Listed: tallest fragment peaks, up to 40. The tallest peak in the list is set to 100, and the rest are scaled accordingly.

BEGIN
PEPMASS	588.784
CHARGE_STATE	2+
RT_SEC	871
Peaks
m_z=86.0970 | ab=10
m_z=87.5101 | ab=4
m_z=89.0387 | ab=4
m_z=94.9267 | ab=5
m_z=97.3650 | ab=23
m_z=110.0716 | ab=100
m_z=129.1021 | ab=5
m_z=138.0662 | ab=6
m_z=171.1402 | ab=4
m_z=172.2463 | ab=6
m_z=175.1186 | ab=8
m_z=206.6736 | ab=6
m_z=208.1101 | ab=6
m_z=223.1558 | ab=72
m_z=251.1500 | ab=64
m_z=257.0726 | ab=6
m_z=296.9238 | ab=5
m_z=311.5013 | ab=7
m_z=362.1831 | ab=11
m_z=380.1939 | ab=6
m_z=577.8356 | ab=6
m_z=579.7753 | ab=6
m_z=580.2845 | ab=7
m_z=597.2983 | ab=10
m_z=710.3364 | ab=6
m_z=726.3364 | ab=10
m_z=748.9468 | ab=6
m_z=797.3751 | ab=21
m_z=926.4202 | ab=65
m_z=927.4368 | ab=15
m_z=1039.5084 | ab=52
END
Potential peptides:
- HLEAEGTTYR | 99%
Modified residues: none
Calculated mass: 1175.5571 Da
Bond coverage: 6 of 9
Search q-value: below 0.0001
Organism: Paracoccus denitrificans
What each peak is: 175.1186 y1, 597.2983 y5, 726.3364 y6, 797.3751 y7, 926.4202 y8, 1039.5084 y9, 251.1500 b2, 380.1939 b3, 362.1831 b3-H2O, 223.1558 a2, 579.7753 prec-H2O++, 86.0970 immonium L/I, 110.0716 immonium H

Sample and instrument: organism=Paracoccus denitrificans SD1. Experimental condition: material: cells. Digestion enzyme: trypsin. These are HCD spectra acquired on Orbitrap Exploris 480.